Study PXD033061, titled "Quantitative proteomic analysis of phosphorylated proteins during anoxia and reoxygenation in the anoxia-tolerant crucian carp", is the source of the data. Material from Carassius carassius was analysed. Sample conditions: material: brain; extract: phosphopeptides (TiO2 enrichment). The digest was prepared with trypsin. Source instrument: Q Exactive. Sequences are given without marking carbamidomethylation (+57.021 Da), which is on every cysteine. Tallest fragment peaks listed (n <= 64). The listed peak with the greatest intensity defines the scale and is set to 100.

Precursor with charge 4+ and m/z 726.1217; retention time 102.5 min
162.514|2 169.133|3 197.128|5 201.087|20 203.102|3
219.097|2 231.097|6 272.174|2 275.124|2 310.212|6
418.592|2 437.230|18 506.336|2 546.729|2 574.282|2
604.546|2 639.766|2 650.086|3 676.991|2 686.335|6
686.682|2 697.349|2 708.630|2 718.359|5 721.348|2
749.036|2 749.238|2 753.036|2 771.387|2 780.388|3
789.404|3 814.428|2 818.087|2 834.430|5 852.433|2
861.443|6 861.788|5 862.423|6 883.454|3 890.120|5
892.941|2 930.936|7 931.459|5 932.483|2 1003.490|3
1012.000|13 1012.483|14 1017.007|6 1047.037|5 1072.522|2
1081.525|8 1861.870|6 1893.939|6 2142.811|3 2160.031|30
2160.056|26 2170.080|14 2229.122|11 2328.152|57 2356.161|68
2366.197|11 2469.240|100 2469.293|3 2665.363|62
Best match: IWHHTFYNELRVAPEEHPVLLTEA, highly likely
Molecular formula: C135H197N35O37
Theoretical neutral mass: 2900.4610 Da
Precursor mass error: -1.1 ppm
Intensity explained: 68%
Bonds covered: 11 of 23
Measured neutral mass: 2900.458 Da
Cleavage: one end was not made by the enzyme
Order not fixed by the main ion series: I1-H3, T5-A13, P14-E15, E23-A24
Marked peaks:
y2 219.097
y20 2328.152
b3 437.230
b4 574.282
b13²⁺ 834.430
b15 1893.939
b16²⁺ 1012.000
b17 2160.031
b18³⁺ 753.036
b19 2356.161
b20 2469.240
b21³⁺ 861.443
y2-H2O 201.087
b16-NH3²⁺ 1003.490
b22-H2O 2665.363
a2 272.174
internal PV-CO 169.133
internal PV 197.128
internal TE-CO 203.102
internal TE 231.097
internal HH 275.124
internal PVL 310.212